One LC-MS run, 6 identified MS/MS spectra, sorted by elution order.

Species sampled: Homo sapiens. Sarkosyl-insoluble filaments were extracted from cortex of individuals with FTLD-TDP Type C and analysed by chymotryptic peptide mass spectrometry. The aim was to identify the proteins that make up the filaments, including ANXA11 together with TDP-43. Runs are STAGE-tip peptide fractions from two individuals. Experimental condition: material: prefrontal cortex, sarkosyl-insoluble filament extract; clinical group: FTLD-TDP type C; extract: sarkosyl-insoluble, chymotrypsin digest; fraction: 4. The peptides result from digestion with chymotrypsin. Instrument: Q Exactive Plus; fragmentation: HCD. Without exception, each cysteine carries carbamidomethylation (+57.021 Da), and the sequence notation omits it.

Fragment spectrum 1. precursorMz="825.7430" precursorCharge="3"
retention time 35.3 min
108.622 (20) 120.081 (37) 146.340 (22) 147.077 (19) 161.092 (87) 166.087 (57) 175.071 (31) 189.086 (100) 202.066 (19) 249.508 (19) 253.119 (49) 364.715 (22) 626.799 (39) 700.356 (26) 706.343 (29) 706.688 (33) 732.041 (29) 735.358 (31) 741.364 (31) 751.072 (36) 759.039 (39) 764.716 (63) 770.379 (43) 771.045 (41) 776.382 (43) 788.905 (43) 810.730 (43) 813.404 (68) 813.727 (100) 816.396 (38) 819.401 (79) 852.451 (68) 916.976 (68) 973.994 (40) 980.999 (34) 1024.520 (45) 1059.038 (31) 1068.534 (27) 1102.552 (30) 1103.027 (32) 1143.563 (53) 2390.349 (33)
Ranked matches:
  TSSSSSSSRQTRPILKEQSSSSF at M+1: 0.90
Modified residues: none
Calculated monoisotopic mass: 2473.2045 Da
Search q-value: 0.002
Stretches of unproven order: T1-S2, S3-R12, P13-K16
Peaks accounted for: imm. F = 120.081 | internal SS-CO = 147.077 | a2 = 161.092 | y1 = 166.087 | internal SS = 175.071 | b2 = 189.086 | y2 = 253.119 | b12++ = 626.799 | precursor-H2O+++ = 819.401 | b16++ = 852.451 | b17++ = 916.976 | b18++ = 980.999 | b19++ = 1024.520 | b20-H2O++ = 1059.038 | b21-H2O++ = 1102.552 | b21-NH3++ = 1103.027 | y21++ = 1143.563

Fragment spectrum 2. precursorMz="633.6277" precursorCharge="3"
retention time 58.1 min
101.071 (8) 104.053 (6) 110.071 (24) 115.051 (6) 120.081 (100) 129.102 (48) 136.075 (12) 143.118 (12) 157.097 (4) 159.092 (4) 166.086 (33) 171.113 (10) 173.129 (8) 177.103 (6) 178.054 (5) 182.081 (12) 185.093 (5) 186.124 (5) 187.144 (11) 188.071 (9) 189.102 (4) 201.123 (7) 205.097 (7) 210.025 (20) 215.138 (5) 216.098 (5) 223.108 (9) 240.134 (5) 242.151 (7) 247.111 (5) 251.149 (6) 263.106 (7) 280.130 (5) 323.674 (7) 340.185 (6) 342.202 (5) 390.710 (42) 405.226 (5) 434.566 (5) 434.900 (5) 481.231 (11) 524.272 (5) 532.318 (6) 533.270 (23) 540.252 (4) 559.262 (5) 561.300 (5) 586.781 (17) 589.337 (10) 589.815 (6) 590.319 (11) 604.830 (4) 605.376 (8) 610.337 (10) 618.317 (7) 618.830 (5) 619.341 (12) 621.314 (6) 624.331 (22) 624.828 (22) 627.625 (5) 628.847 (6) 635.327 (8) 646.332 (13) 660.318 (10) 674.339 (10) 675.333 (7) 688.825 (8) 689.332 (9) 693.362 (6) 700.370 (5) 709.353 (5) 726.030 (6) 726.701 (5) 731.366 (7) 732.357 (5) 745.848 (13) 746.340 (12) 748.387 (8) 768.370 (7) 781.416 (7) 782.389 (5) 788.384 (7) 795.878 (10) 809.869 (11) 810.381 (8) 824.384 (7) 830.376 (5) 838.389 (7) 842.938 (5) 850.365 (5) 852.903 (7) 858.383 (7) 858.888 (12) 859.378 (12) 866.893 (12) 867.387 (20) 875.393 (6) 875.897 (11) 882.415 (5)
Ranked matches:
  ERSGRFGGNPGGFGNQGGF at M+1: 0.90
Modified residues: none
Calculated monoisotopic mass: 1896.8616 Da
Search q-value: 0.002
Stretches of unproven order: E1-N9, P10-G12
Peaks accounted for: imm. Q = 101.071 | imm. F = 120.081 | y1 = 166.086 | y2-H2O = 205.097 | y2 = 223.108 | y3 = 280.130 | b9++ = 481.231 | b12++ = 586.781 | precursor-NH3+++ = 627.625 | b13++ = 660.318 | b14++ = 688.825 | b14++ 13C = 689.332 | b15++ = 745.848 | b16++ = 809.869 | b17++ = 838.389 | b18-NH3++ = 858.383 | b18-NH3++ 13C = 858.888 | b18++ = 866.893 | b18++ 13C = 867.387

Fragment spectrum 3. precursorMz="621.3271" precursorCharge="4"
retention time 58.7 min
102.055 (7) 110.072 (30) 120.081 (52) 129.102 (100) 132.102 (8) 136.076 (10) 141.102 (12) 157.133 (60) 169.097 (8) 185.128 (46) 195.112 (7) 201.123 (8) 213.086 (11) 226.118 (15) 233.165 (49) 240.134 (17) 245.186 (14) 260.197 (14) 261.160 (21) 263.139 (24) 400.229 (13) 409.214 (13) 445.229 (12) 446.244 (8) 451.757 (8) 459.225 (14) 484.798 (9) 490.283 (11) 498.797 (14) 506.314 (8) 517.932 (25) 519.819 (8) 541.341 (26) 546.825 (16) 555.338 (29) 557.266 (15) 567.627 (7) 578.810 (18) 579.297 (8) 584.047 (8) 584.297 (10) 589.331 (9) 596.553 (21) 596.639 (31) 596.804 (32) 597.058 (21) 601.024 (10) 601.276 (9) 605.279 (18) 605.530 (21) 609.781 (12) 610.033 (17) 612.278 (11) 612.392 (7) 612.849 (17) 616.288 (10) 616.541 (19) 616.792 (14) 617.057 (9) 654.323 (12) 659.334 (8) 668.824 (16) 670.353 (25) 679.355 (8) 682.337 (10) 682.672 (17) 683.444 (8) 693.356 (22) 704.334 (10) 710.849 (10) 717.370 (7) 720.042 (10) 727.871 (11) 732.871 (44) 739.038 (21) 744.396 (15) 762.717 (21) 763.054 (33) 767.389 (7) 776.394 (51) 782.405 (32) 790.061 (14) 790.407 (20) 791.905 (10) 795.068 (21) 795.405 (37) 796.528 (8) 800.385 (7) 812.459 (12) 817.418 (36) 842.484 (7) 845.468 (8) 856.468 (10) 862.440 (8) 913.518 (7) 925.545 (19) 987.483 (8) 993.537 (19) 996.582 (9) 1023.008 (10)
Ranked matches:
  IFANKQDLPDAM[Oxidation]KPHEIQEKL at M+1: 0.99
Modified residues: oxidation on M12
Calculated monoisotopic mass: 2480.2733 Da
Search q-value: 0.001
Stretches of unproven order: I1-F2, K5-D7, A11-K13, P14-E19
Peaks accounted for: imm. E = 102.055 | imm. H = 110.072 | imm. F = 120.081 | y1 = 132.102 | a2 = 233.165 | y2 = 260.197 | b2 = 261.160 | b7++ = 409.214 | b4 = 446.244 | y13+++ = 517.932 | y11++ = 670.353 | y17+++ = 679.355 | y18+++ = 717.370 | y12++ = 727.871 | y13-CH4SO++ = 744.396 | y13-H2O++ = 767.389 | y13++ = 776.394 | b7 = 817.418 | y8 = 993.537

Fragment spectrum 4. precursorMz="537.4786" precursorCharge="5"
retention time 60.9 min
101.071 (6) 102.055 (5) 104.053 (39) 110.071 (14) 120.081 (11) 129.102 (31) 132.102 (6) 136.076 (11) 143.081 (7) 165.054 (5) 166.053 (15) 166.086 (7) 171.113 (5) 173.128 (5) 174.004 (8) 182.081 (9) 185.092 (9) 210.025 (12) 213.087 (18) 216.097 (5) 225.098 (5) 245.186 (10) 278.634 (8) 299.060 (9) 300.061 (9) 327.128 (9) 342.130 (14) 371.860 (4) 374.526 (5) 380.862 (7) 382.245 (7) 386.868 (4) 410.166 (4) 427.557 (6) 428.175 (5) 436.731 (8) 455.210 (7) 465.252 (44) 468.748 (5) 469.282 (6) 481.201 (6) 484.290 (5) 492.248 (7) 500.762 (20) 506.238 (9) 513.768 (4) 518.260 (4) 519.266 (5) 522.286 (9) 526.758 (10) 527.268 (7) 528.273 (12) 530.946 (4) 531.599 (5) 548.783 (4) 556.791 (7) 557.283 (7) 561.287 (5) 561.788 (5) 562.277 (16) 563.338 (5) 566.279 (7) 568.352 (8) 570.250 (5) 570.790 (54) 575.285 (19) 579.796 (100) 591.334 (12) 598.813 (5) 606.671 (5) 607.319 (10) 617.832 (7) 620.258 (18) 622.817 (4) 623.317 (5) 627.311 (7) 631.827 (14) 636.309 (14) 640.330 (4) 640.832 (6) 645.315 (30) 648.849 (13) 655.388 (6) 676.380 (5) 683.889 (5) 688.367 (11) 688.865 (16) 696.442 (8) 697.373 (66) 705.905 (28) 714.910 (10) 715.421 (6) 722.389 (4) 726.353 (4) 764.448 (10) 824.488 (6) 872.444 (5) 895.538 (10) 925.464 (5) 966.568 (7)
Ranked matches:
  KKERNTDQASMPDNTAAQKVSHLL at M+1: 0.99
Modified residues: none
Calculated monoisotopic mass: 2681.3555 Da
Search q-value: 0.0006
Stretches of unproven order: E3-D7, A9-S10, N14-T15
Peaks accounted for: imm. Q = 101.071 | imm. E = 102.055 | imm. M = 104.053 | imm. H = 110.071 | b2++ = 129.102 | y1 = 132.102 | internal AA = 143.081 | internal PD-CO = 185.092 | internal PD = 213.087 | internal NT = 216.097 | internal SH = 225.098 | y2 = 245.186 | internal PDN = 327.128 | y3 = 382.245 | b10+++ = 386.868 | internal PDNT = 428.175 | b7++ = 436.731 | y13+++ = 465.252 | y4 = 469.282 | b8-NH3++ = 492.248 | b8++ = 500.762 | b9-H2O++ = 527.268 | y5 = 568.352 | internal PDNTAA = 570.250 | b10-H2O++ = 570.790 | b10++ = 579.796 | y11++ = 591.334 | b11-H2O++ = 636.309 | y12-NH3++ = 640.330 | y12-NH3++ 13C = 640.832 | b11++ = 645.315 | y12++ = 648.849 | y13-H2O++ = 688.367 | y13-NH3++ = 688.865 | y6 = 696.442 | y13++ = 697.373 | y7 = 824.488 | y8 = 895.538 | y9 = 966.568

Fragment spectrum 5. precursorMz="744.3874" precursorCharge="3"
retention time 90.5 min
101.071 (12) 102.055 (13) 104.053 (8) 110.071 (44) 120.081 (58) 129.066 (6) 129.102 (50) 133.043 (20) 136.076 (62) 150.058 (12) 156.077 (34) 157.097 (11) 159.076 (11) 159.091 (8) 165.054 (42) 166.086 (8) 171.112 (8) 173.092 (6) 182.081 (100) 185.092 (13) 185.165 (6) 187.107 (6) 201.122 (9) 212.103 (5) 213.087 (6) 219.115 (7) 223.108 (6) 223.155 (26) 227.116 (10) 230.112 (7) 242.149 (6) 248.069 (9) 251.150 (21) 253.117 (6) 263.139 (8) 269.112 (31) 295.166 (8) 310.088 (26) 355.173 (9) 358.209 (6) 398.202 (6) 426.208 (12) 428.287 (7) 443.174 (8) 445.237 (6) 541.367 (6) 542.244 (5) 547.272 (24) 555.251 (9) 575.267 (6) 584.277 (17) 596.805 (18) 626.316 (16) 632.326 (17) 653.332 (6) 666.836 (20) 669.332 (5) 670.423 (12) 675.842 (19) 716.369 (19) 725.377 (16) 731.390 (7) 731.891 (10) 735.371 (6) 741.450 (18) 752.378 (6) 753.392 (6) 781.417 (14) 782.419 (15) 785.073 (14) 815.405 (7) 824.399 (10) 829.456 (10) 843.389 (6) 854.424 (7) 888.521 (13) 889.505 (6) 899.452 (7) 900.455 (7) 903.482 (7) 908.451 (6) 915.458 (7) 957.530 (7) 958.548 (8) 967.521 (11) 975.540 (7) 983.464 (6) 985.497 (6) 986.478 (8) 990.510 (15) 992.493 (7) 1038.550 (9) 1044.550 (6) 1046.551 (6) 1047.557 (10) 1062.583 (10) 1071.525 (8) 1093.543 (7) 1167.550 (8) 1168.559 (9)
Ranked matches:
  KSVILEAFSSPSEEVKSAASY at M+2: 0.90
Modified residues: none
Calculated monoisotopic mass: 2228.1212 Da
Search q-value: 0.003
Stretches of unproven order: K1-I4, P11-S12, K16-A19
Peaks accounted for: imm. E = 102.055 | imm. F = 120.081 | imm. Y = 136.076 | y1 = 182.081 | internal SAA-H2O = 212.103 | internal SAA = 230.112 | y2 = 269.112 | internal KSAA = 358.209 | b4 = 428.287 | internal PSEE = 443.174 | b5 = 541.367 | internal PSEEV = 542.244 | y11-H2O++ = 575.267 | y11++ = 584.277 | y6 = 626.316 | b6 = 670.423 | y7 = 725.377 | b7 = 741.450 | y8 = 854.424 | b8 = 888.521 | b9-H2O = 957.530 | b9 = 975.540 | y9 = 983.464 | b10 = 1062.583 | y11 = 1167.550 | y11 13C = 1168.559

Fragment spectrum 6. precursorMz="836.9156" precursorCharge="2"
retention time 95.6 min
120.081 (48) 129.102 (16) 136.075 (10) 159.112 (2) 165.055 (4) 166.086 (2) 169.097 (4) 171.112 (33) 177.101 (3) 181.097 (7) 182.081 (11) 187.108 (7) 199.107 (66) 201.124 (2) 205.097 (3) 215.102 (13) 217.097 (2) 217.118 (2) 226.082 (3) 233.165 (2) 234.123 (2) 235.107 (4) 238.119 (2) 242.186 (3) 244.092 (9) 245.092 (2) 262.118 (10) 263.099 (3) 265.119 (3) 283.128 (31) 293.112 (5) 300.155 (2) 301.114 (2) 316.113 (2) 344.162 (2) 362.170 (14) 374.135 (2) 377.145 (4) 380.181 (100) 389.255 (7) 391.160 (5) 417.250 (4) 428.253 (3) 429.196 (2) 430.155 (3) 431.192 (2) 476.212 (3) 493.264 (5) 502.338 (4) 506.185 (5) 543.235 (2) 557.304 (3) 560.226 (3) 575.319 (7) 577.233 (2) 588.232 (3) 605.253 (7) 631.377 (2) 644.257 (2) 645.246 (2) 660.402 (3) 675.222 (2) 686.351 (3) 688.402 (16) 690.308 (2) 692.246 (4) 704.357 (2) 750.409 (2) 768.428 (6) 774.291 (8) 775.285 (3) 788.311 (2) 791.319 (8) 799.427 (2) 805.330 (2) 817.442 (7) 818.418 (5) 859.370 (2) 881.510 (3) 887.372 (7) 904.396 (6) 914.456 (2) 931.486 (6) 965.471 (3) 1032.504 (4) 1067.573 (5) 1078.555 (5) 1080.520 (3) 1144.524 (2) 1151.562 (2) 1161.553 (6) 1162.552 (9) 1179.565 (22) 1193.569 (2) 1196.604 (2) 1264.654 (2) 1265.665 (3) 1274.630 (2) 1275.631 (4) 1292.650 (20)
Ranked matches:
  VDFNEGEIKFIPTY at M+1: 0.99
Modified residues: none
Calculated monoisotopic mass: 1670.8192 Da
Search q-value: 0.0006
Stretches of unproven order: V1-D2, G6-E7
Peaks accounted for: imm. F = 120.081 | imm. Y = 136.075 | internal PT-CO = 171.112 | internal PT-H2O = 181.097 | y1 = 182.081 | a2 = 187.108 | internal PT = 199.107 | b2 = 215.102 | internal NE-H2O = 226.082 | internal FN-CO = 234.123 | internal IK = 242.186 | internal NE = 244.092 | internal FN = 262.118 | y2-H2O = 265.119 | y2 = 283.128 | internal GEI = 300.155 | internal NEG = 301.114 | internal EGE = 316.113 | b3-H2O = 344.162 | b3 = 362.170 | internal DFN = 377.145 | y3 = 380.181 | internal IKF = 389.255 | internal FNE = 391.160 | internal EGEI = 429.196 | internal NEGE = 430.155 | b4 = 476.212 | y4 = 493.264 | internal IKFI = 502.338 | internal DFNE = 506.185 | b5-NH3 = 588.232 | b5 = 605.253 | b6-NH3 = 645.246 | b12-H2O++ = 686.351 | y6-H2O = 750.409 | y6 = 768.428 | b7-NH3 = 774.291 | b7 = 791.319 | y7 = 881.510 | b8-NH3 = 887.372 | b8 = 904.396 | b9 = 1032.504 | y9 = 1067.573 | b10-H2O = 1161.553 | b10-H2O 13C = 1162.552 | b10 = 1179.565 | a11 = 1264.654 | a11 13C = 1265.665 | b11-H2O = 1274.630 | b11-NH3 = 1275.631 | b11 = 1292.650